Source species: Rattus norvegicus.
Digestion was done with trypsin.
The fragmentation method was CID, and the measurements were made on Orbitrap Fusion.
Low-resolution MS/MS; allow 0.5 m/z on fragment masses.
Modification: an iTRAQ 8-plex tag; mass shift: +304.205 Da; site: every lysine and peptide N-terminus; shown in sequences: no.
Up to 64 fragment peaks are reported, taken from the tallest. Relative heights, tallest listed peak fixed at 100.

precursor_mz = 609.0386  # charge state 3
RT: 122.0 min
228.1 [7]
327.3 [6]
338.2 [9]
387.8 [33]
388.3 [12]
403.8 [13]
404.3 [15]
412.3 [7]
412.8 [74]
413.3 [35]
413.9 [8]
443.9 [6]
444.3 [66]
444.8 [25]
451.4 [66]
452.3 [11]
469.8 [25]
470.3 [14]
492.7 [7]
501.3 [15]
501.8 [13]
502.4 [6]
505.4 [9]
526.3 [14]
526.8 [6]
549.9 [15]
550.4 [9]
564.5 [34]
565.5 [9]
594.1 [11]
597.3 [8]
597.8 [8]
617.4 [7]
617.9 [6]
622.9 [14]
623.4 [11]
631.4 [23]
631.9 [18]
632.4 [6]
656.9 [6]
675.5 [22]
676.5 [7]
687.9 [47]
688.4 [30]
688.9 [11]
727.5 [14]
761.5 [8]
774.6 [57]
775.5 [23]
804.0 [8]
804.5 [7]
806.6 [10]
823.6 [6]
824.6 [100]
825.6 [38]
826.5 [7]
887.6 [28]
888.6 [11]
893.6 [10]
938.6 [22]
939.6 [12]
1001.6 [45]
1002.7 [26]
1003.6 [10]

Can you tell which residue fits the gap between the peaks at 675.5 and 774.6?
Between the peaks lies a gap of 99.1, matching valine (V), for which the residue mass is 99.1.

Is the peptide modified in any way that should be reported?
None to report.

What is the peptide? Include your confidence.
  VSLAVLNPYIK	firm

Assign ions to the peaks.
387.8 = b5²⁺, 404.3 = b1, 412.8 = y4²⁺, 444.3 = b6²⁺, 451.4 = y1, 452.3 = y1 13C, 469.8 = y5²⁺, 501.3 = b7²⁺, 526.3 = y6²⁺, 549.9 = b8²⁺, 564.5 = y2, 565.5 = y2 13C, 631.4 = b9²⁺, 675.5 = b4, 676.5 = b4 13C, 687.9 = b10²⁺, 727.5 = y3, 774.6 = b5, 775.5 = b5 13C, 806.6 = y4-H2O, 824.6 = y4, 825.6 = y4 13C, 887.6 = b6, 888.6 = b6 13C, 938.6 = y5, 939.6 = y5 13C, 1001.6 = b7, 1002.7 = b7 13C

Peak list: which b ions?
b1, b4, b5, b6, b7, b8, b9 and b10.

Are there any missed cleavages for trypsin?
Zero.

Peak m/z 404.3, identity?
For m/z 404.3, the assignment is b1: the first residue (V), charge 1+.

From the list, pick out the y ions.
y1, y2, y3, y4, y5 and y6.